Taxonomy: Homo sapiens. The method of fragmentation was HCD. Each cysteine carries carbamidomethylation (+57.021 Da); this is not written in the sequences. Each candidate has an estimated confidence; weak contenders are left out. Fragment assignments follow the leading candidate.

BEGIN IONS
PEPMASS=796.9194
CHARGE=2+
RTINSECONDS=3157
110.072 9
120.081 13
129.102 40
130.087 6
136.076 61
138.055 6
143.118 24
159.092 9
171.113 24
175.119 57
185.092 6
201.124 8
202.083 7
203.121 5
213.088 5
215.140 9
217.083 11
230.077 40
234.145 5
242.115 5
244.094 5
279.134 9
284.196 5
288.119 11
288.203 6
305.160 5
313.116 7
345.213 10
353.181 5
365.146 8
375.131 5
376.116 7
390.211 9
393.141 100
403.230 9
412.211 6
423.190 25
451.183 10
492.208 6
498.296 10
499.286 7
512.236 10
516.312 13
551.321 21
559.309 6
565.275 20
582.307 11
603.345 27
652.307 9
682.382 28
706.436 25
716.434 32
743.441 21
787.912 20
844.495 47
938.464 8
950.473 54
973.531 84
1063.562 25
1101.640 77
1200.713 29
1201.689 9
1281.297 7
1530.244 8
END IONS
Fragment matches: 175.119 = y1 +R; 403.230 = y3 +LD; 516.312 = y4 +L; 603.345 = y5 +S; 716.434 = y6 +L; 844.495 = y7 +Q; 973.531 = y8 +E; 1101.640 = y9 +K; 551.321 = y9++; 1200.713 = y10 +V; 498.296 = y4-H2O; 499.286 = y4-NH3; 787.912 = p-H2O++; 120.081 = Imm-F
Top hit: (carb)-AMFVKEQLSLLDR, high
PTMs: carbamylation on the N-terminus | Chemical formula: C70H117N19O21S | Matched intensity: 37% | Cleavages seen: 9 of 12 | Protein: Alpha-1-antichymotrypsin (SERPINA3, P01011) | Position in protein: 140-152 | Precursor neutral mass: 1591.824 Da | Residues the ladder does not order: A1-F3, L11-D12